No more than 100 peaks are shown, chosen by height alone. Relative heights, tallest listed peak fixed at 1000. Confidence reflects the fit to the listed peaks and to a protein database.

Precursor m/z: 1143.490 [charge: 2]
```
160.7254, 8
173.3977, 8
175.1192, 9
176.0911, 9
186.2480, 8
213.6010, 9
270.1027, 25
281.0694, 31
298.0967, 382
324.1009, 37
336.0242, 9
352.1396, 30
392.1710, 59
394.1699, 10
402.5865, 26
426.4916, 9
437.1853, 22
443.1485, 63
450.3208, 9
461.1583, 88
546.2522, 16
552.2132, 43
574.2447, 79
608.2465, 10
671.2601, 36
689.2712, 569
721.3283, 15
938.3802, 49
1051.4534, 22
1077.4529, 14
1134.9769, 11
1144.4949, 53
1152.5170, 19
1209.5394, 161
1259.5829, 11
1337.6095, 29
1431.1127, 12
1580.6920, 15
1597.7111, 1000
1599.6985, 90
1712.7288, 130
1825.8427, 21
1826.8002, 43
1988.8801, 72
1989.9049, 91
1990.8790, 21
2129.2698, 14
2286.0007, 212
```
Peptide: HC[Carbamidomethyl]YLDPYQGTLGC[Carbamidomethyl]LSEGC[Carbamidomethyl]R [confident]
Mods: carbamidomethylation on C2, carbamidomethylation on C13 and carbamidomethylation on C18; Chemical formula: C95H144N28O32S3; Protein match: Phosphoribosylformylglycinamidine synthase subunit PurL (purL, A0A060HNR8); Protein's organism: Nitrososphaera viennensis
Assignments: 175.1192 is y1, 270.1027 is a2, 298.0967 is b2, 324.1009 is internal C[Carbamidomethyl]Y, 392.1710 is y3, 437.1853 is internal C[Carbamidomethyl]YL, 443.1485 is b3-H2O, 461.1583 is b3, 546.2522 is a4, 552.2132 is internal C[Carbamidomethyl]YLD, 574.2447 is b4, 608.2465 is y5, 671.2601 is b5-H2O, 689.2712 is b5, 721.3283 is y6, 938.3802 is y8, 1051.4534 is y9, 1077.4529 is b8, 1134.9769 is precursor-NH3++, 1152.5170 is y10, 1209.5394 is y11, 1337.6095 is y12, 1580.6920 is y14-NH3, 1597.7111 is y14, 1712.7288 is y15, 1825.8427 is y16, 1988.8801 is y17

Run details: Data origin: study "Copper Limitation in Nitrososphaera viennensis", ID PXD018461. The specimen is from Nitrososphaera viennensis EN76. Digest: trypsin. Instrument | Q Exactive Plus. Note that fragments of known charge are reported as if singly charged.